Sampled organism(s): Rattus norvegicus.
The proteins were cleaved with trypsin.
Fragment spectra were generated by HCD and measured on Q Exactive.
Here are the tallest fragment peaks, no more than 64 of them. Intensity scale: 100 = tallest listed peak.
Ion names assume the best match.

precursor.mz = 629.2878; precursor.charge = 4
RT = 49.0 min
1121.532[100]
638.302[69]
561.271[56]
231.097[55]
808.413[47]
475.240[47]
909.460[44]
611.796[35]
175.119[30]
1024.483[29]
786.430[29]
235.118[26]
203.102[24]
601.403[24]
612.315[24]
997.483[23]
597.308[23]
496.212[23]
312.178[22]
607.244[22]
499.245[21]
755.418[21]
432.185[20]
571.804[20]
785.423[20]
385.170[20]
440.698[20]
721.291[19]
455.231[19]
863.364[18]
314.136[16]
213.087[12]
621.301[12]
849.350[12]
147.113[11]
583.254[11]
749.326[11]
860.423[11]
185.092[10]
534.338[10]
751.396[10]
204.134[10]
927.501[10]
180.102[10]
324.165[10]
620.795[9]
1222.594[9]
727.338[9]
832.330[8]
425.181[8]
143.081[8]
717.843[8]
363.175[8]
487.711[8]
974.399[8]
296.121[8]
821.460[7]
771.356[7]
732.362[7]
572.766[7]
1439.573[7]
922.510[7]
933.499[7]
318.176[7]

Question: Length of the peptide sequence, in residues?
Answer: 22 residues long.

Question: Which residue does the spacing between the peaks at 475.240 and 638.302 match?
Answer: The difference is 163.062, which corresponds to tyrosine (Y), residue mass 163.063.

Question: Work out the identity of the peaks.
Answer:
143.08  b2
175.12  y1
185.09  internal PD-CO
203.10  internal TE-CO
213.09  internal PD
231.10  internal TE
235.12  internal PH
296.12  internal TPD-H2O
312.18  y2
314.14  internal TPD
363.18  internal PHQ
432.19  b8^2+
455.23  y7^2+
475.24  y3
496.21  b9^2+
561.27  y9^2+
607.24  internal PHQED
611.80  y10^2+
638.30  y4
717.84  y12-H2O^2+
721.29  internal PHQEDN
749.33  b7
751.40  y5
808.41  y6
863.36  b8
909.46  y7
974.40  b9-NH3
1024.48  y8
1121.53  y9
1222.59  y10

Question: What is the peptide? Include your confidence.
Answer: AAPHQEDNQATETPDTGLYYHR
Certainty: very high, 99%

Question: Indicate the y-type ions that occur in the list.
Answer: y1, y2, y3, y4, y5, y6, y7, y8, y9 and y10.